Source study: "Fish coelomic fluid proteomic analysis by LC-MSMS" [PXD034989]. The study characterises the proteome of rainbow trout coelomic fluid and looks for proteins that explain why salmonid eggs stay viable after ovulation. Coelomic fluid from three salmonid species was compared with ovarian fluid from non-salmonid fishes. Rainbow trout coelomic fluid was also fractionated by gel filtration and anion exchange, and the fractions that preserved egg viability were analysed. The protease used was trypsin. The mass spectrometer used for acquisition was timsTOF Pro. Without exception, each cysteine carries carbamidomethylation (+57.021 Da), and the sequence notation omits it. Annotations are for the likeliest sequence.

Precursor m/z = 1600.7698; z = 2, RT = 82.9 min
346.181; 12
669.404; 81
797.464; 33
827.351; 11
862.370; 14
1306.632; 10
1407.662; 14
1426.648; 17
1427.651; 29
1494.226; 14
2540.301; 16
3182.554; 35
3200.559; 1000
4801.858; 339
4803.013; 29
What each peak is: 346.181 -> y3+, 669.404 -> y6+, 797.464 -> y7+, 862.370 -> b9+, 3200.559 -> precursor+
ID: DVTSDSGSISVSGLTPGTEYTYSVQPIINGR
Confidence: 0.60